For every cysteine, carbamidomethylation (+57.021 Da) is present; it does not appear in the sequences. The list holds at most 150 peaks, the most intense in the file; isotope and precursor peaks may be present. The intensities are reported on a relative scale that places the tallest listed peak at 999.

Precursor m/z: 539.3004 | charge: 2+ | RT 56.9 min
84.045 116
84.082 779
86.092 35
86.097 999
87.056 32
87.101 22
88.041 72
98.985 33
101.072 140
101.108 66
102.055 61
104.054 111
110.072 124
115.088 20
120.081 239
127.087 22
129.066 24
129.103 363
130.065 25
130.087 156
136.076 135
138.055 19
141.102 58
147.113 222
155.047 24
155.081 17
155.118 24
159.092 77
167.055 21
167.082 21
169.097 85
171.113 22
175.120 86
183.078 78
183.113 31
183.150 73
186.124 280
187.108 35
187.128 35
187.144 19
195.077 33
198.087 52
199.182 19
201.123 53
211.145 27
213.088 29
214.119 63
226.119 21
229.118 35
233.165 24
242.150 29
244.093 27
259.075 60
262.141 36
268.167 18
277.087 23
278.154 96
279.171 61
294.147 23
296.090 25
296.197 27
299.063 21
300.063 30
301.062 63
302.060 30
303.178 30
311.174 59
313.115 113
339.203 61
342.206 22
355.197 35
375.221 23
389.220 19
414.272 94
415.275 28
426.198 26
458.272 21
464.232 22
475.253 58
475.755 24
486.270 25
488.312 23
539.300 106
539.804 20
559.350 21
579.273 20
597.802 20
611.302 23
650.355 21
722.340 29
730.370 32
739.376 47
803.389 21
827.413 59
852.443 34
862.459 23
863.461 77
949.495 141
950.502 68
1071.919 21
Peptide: KPLQFWMK
Est. probability: 0.99
Also possible: none found
PTMs: none
Calculated mass: 1076.5841 Da
Matched intensity: 56%
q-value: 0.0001
From protein: GNAT family N-acetyltransferase (Pden_2129, A1B3X7)
Residues: 184-191
Organism: Paracoccus denitrificans
Order not shown by the fragments: L3-Q4
Marked peaks: 147.11 (y1) | 278.15 (y2) | 464.23 (y3) | 611.30 (y4) | 852.44 (y6) | 949.50 (y7) | 475.25 (y7(2+)) | 129.10 (y1-H2O) | 130.09 (y1-NH3) | 722.34 (y5-NH3) | 101.11 (a1) | 539.30 (precursor(2+)) | 339.20 (internal PLQ) | 389.22 (internal LQF) | 486.27 (internal PLQF) | 803.39 (internal PLQFWM) | 84.05 (Q-NH3 immonium) | 84.08 (K-NH3 immonium) | 86.10 (L/I immonium) | 101.07 (Q immonium) | 104.05 (M immonium) | 120.08 (F immonium) | 159.09 (W immonium) | 87.10 (L/I immonium isotope) | 475.76 (y7(2+) isotope) | 539.80 (precursor(2+) isotope) | 950.50 (y7 isotope)

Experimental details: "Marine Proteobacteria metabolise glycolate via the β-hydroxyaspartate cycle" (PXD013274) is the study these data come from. Sample: Paracoccus denitrificans PD1222. The digestion used trypsin. Instrument = Q Exactive.